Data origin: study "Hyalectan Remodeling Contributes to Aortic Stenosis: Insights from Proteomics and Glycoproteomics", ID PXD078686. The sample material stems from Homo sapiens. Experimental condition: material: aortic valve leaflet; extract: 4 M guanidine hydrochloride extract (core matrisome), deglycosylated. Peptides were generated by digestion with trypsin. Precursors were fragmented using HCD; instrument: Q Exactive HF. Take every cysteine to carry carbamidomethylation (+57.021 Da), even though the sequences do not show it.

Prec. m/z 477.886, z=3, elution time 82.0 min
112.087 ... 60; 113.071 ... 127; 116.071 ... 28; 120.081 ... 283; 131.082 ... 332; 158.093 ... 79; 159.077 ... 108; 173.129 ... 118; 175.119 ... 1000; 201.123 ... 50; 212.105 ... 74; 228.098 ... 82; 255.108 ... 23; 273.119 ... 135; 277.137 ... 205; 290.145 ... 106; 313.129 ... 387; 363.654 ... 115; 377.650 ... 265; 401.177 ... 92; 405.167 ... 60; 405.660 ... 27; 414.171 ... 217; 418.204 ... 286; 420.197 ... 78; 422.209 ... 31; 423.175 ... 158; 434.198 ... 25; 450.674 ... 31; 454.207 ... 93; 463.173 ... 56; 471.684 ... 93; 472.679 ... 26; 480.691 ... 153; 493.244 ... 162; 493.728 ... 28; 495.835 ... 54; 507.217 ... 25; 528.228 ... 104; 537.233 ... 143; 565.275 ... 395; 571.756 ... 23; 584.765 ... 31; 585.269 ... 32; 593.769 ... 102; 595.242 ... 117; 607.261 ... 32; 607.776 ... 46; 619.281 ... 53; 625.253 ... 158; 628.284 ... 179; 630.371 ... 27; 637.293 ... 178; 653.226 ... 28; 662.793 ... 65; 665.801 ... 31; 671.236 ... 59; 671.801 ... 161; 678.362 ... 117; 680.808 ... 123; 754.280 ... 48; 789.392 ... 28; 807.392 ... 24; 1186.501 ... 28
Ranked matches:
* ASSIIDELFQDR, carrying a calcium ion in place of two protons (+37.947 Da) at an undetermined site (0.90)
Source protein: Clusterin (CLU, P10909) | Species: Homo sapiens | Neutral mass: 1430.636 Da
Matched peaks: R-17 immonium 112.087, F immonium 120.081, a2 131.082, y1-17 158.093, b2 159.077, internal-SI-28 173.129, y1 175.119, internal-SI 201.123, b3-18 228.098, y2-17 273.119, y2 290.145, y3-17 401.177, y3 418.204, y11^3 454.207, y7-18^2 471.684, y7^2 480.691, y8-18^2 528.228, y8^2 537.233, y4 565.275, y9-18^2 584.765, y9-17^2 585.269, y9^2 593.769, b6 625.253, y10-18^2 628.284, y10^2 637.293, y11-18^2 671.801, y5 678.362, y11^2 680.808, y6-18 789.392, y6 807.392